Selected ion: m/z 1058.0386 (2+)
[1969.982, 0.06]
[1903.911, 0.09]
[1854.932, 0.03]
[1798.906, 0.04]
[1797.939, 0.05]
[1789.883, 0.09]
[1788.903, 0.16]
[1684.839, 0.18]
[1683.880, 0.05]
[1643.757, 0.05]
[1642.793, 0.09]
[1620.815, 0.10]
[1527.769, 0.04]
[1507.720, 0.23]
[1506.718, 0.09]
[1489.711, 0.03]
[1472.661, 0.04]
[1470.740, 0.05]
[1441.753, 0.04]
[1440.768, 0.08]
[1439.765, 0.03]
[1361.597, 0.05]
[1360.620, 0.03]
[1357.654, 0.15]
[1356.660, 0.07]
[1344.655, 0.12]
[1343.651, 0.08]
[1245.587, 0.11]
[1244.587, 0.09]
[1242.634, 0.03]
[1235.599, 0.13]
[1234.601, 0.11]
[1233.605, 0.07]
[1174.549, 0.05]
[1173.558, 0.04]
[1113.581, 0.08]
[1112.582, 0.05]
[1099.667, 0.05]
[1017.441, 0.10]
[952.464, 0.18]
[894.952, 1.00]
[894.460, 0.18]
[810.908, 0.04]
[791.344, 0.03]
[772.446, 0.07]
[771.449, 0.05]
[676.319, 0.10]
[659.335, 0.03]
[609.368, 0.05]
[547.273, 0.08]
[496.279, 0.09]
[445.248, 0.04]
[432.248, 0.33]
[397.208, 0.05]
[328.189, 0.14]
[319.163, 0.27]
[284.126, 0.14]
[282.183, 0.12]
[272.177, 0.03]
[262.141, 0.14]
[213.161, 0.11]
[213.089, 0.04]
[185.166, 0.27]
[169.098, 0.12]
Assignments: 262.14: y2 +DK, 319.16: y3 +G, 432.25: y4 +L, 547.27: y5 +D, 676.32: y6 +E, 791.34: y7 +D, 1017.44: y9 +PE, 1244.59: y11 +AR, 1343.65: y12 +V, 1506.72: y13 +Y, 213.16: b2 +VI, 328.19: b3 +D, 496.28: b5 +PA, 609.37: b6 +L, 1439.77: b13, 185.17: a2, 282.18: int. PAL, 284.13: int. DPA, 397.21: int. IDPA, 445.25: int. PALY, 1245.59: y11 iso1, 1344.66: y12 iso1
Proposed peptide: VIDPALYVARPEDEDLGDK
Estimated confidence: very high, 99%
Chemical formula: C93H147N23O33; Precursor error: +4.5 ppm; Intensity explained: 38%; Backbone bonds with an ion: 13 of 18; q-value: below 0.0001; From protein: RNA helicase (A0A8R2LZM7); Position in protein: 423-441; Organism: Bombyx mori; Precursor neutral mass: 2114.063 Da; Order taken from the database: V1-I2, P4-A5, A9-R10, P11-E12, D18-K19

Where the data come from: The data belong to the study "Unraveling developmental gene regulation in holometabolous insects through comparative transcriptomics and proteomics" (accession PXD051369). The biological source of the sample is Bombyx mori. Conditions of this sample: material: whole animal; time: egg, freshly laid (white); stage: egg. Digestion: trypsin. The peptide ions were fragmented by HCD; the mass spectrometer was Orbitrap Exploris 480.